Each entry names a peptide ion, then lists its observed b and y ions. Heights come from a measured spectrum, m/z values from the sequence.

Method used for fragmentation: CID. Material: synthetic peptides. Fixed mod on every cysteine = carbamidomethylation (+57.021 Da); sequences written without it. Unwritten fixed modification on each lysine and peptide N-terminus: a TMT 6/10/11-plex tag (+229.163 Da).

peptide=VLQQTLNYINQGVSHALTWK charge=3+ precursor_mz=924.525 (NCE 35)
329.2386 (800) b1
376.2757 (3200) y1
424.2656 (200) y5(2+)
442.3227 (1000) b2
492.7950 (900) y6(2+)
536.3110 (1000) y7(2+)
562.3550 (4799) y2
570.3813 (2099) b3
585.8453 (500) y8(2+)
614.3560 (900) y9(2+)
663.4027 (7499) y3
678.3853 (400) y10(2+)
698.4398 (1600) b4
735.4067 (1800) y11(2+)
776.4868 (9999) y4
791.9488 (1300) y12(2+)
799.4875 (1999) b5
847.5239 (8300) y5
873.4805 (1300) y13(2+)
912.5716 (3000) b6
930.5019 (300) y14(2+)
963.0258 (2900) b15(2+)
984.5828 (4499) y6
987.0439 (700) y15(2+)
998.5443 (8197) b16(2+)
1026.6145 (3401) b7
1037.5677 (1100) y16(2+)
1055.0863 (3100) b17(2+)
1071.6149 (7597) y7
1101.5970 (500) y17(2+)
1105.6102 (1600) b18(2+)
1165.6263 (700) y18(2+)
1170.6832 (1100) y8
1189.6779 (4899) b8
1198.6498 (900) b19(2+)
1222.1683 (1899) y19(2+)
1227.7047 (2900) y9
1302.7620 (4099) b9
1355.7633 (600) y10
1416.8048 (1500) b10
1469.8063 (1700) y11
1544.8634 (1000) b11
1582.8903 (300) y12
1601.8849 (600) b12
1700.9532 (1400) b13
1787.9854 (600) b14

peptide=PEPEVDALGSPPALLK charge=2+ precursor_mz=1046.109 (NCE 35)
376.2757 (1500) y1
456.2656 (3200) b2
489.3598 (1100) y2
553.3184 (100) b3
602.4438 (900) y3
673.4810 (500) y4
682.3609 (1899) b4
770.5338 (2199) y5
781.4293 (1000) b5
867.5865 (9999) y6
896.4563 (8398) b6
954.6185 (1400) y7
967.4934 (2700) b7
1011.6400 (3601) y8
1080.5775 (2800) b8
1124.7241 (1300) y9
1137.5989 (1800) b9
1195.7612 (5898) y10
1224.6310 (5400) b10
1310.7881 (1500) y11
1321.6837 (200) b11
1409.8566 (800) y12
1489.7736 (500) b13
1602.8577 (700) b14
1635.9519 (3100) y14
1715.9418 (1000) b15

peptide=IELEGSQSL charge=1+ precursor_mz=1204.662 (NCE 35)
343.2543 (400) b1
472.2969 (4499) b2
585.3809 (3701) b3
620.2886 (100) y6
714.4235 (8900) b4
733.3727 (200) y7
771.4450 (3300) b5
858.4770 (4899) b6
862.4153 (200) y8
986.5356 (9999) b7
1073.5676 (7900) b8

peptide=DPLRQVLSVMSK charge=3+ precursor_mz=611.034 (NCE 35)
345.1971 (4792) b1
347.2120 (208) y4(2+)
356.2212 (729) b4(2+)
376.2757 (625) y1
420.2505 (521) b5(2+)
442.2499 (208) b2
447.2700 (104) y6(2+)
463.3078 (1979) y2
469.7847 (729) b6(2+)
526.3267 (1250) b7(2+)
555.3340 (521) b3
560.8335 (312) y8(2+)
569.8427 (833) b8(2+)
594.3483 (2187) y3
619.3770 (625) b9(2+)
638.8841 (208) y9(2+)
684.8972 (1146) b10(2+)
693.4167 (833) y4
695.4261 (208) y10(2+)
711.4351 (104) b4
728.4132 (208) b11(2+)
743.9525 (9999) y11(2+)
780.4487 (1666) y5
839.4937 (2084) b5
893.5328 (833) y6
938.5621 (104) b6
992.6012 (208) y7
1051.6461 (104) b7
1120.6598 (417) y8
1138.6782 (104) b8
1237.7466 (104) b9

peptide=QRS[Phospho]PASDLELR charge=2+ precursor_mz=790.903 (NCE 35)
288.2030 (4599) y2
358.2288 (400) b1
402.2165 (200) y7(2+)
417.2456 (400) y3
468.7287 (400) b6(2+)
514.3299 (2500) b2
526.2422 (200) b7(2+)
530.3297 (9999) y4
534.2421 (2600) y9(2+)
582.7842 (600) b8(2+)
645.3566 (1999) y5
647.3055 (600) b9(2+)
681.3282 (400) b3
703.8475 (1100) b10(2+)
778.3810 (100) b4
803.4258 (200) y7
849.4182 (600) b5
900.4785 (7299) y8
936.4501 (600) b6
1051.4771 (6601) b7
1067.4769 (900) y9
1164.5612 (100) b8
1223.5780 (400) y10
1293.6038 (1800) b9
1406.6879 (1000) b10

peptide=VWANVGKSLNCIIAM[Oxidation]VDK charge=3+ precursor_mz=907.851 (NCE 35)
329.2386 (1538) b1
376.2757 (4614) y1
491.3027 (1538) y2
515.3179 (769) b2
586.3550 (769) b3
590.3711 (1538) y3
650.8925 (1538) b8(2+)
700.3979 (1538) b4
707.4346 (2307) b9(2+)
737.4065 (769) y4
764.4560 (3076) b10(2+)
799.4664 (2307) b5
808.4436 (2307) y5
844.4714 (4614) b11(2+)
856.4879 (1538) b6
921.5276 (769) y6
957.5554 (9999) b13(2+)
962.0440 (769) y13(2+)
993.0740 (3076) b14(2+)
1034.6117 (2307) y7
1066.5917 (2307) b15(2+)
1104.1183 (769) y16(2+)
1116.1259 (769) b16(2+)
1173.6394 (6152) b17(2+)
1197.1580 (3845) y17(2+)

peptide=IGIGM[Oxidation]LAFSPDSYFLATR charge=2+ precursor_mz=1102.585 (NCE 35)
343.2543 (952) b1
400.2757 (952) b2
513.3598 (1904) b3
570.3813 (952) b4
607.3562 (476) y5
717.4167 (952) b5
830.5007 (1904) b6
857.4516 (9999) y7
901.5378 (1904) b7
902.9506 (476) y16(2+)
1048.6062 (2856) b8
1069.5312 (4760) y9
1135.6383 (1904) b9
1156.5634 (4760) y10
1303.6317 (2380) y11
1347.7180 (5239) b11
1374.6688 (2856) y12
1487.7529 (952) y13
1691.8098 (952) y15
1861.9153 (1428) y17

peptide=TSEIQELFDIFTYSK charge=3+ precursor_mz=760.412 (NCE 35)
376.2757 (5556) y1
463.3078 (9999) y2
625.3369 (666) y8(2+)
626.3711 (3554) y3
660.3766 (222) b4
681.8790 (222) y9(2+)
727.4188 (2444) y4
746.4003 (222) y10(2+)
788.4351 (222) b5
874.4872 (1999) y5
917.4777 (666) b6
1030.5618 (444) b7
1177.6302 (444) b8
1292.6571 (1111) b9
1405.7412 (444) b10

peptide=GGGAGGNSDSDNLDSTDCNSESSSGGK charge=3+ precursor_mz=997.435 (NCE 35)
344.2131 (200) b2
376.2757 (800) y1
401.2346 (500) b3
433.2972 (1800) y2
472.2717 (1800) b4
484.2483 (100) y8(2+)
490.3187 (4399) y3
529.2932 (700) b5
541.2698 (300) y9(2+)
577.3507 (4699) y4
586.3146 (700) b6
621.2851 (1100) y10(2+)
664.3827 (5000) y5
678.7986 (1400) y11(2+)
700.3575 (2700) b7
729.3224 (1000) y12(2+)
751.4147 (9999) y6
772.8384 (4899) y13(2+)
787.3896 (1899) b8
830.3519 (4899) y14(2+)
880.4573 (2900) y7
886.8939 (2300) y15(2+)
902.4166 (3601) b9
943.9154 (1899) y16(2+)
967.4894 (3200) y8
1044.9449 (1800) y18(2+)
1081.5323 (1800) y9
1102.4584 (3300) y19(2+)
1104.4755 (2900) b11
1145.9744 (2600) y20(2+)
1202.9958 (300) y21(2+)
1218.5184 (2400) b12
1231.5066 (500) y22(2+)
1241.5630 (1700) y10
1260.0173 (1400) y23(2+)
1295.5359 (300) y24(2+)
1324.0466 (300) y25(2+)
1331.6025 (6498) b13
1352.5574 (200) y26(2+)
1356.5898 (1700) y11
1446.6294 (4499) b14
1457.6376 (400) y12
1533.6615 (1500) b15
1544.6696 (500) y13
1634.7091 (1500) b16
1659.6965 (500) y14
1749.7361 (800) b17
1909.7667 (300) b18